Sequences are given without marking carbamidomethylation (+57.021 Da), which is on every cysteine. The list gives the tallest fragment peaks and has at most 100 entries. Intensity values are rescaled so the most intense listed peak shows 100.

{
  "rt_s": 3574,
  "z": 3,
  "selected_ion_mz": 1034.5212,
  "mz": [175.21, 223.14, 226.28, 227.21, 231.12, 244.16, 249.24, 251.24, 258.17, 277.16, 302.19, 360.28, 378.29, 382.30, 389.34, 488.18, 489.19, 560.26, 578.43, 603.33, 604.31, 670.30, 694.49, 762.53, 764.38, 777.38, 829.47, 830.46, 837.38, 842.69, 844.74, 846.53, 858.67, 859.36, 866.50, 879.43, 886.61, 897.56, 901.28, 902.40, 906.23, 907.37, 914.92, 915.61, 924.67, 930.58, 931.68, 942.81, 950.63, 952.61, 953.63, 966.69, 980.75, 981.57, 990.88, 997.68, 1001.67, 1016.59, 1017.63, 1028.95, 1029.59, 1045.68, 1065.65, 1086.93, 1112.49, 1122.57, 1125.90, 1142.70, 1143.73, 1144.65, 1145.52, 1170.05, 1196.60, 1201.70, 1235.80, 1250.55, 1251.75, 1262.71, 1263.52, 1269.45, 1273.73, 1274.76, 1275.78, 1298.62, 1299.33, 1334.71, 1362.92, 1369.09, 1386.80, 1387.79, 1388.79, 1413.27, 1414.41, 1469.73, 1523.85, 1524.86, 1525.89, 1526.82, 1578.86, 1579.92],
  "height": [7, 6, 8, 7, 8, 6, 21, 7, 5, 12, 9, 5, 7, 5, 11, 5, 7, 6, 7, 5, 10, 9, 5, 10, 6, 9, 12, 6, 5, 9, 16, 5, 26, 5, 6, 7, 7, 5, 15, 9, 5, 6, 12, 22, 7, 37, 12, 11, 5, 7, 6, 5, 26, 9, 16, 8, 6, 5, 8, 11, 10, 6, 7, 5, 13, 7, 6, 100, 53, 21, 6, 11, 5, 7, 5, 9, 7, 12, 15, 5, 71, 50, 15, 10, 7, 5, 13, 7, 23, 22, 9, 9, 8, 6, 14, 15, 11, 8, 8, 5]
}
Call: LYTEAWDKDKTQVHIMPDTPEIMLAR
Conf.: 99%
Alternative assignments: none found
Calculated mass: 3100.5362 Da
Explained intensity: 60%
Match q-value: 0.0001
Organism: Homo sapiens
Measured neutral mass: 3100.542 Da
Residues the ladder does not order: L1-Y2, E4-A5, K8-D9, K10-V13, P20-E21, I22-A25
Fragment ions: 175.21 (y1), 249.24 (a2), 277.16 (b2), 302.19 (y5²⁺), 360.28 (b3-H2O), 378.29 (b3), 560.26 (b5-H2O), 578.43 (b5), 603.33 (y5), 762.53 (y13²⁺), 764.38 (b6), 829.47 (y7), 830.46 (y7 iso1), 858.67 (b14²⁺), 879.43 (b7), 914.92 (b15²⁺), 930.58 (y8), 931.68 (y8 iso1), 942.81 (y24³⁺), 980.75 (b16²⁺), 990.88 (y17²⁺), 1045.68 (y9), 1112.49 (y19²⁺), 1122.57 (b9), 1142.70 (y10), 1143.73 (y10 iso1), 1170.05 (y20²⁺), 1250.55 (b10 or b21²⁺), 1262.71 (y21²⁺), 1273.73 (y11), 1274.76 (y11 iso1), 1334.71 (b11-NH3), 1362.92 (y23²⁺), 1386.80 (y12), 1387.79 (y12 iso1), 1413.27 (y24²⁺), 1523.85 (y13), 1524.86 (y13 iso1), 1578.86 (b13), 1579.92 (b13 iso1)

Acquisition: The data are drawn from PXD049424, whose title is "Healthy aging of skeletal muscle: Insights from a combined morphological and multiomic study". The sample was sourced from Homo sapiens. Cryosections lysed in SDS buffer with sonication, reduced (TCEP), alkylated (IAA), S-Trap trypsin digestion; nano-LC C18 120 min gradient, DIA acquisition on Orbitrap with iRT standards; MaxQuant library-based LFQ. Digestion was done with trypsin. Measured on Orbitrap Fusion Lumos (HCD). Expect fragment mass errors of up to 0.5 m/z.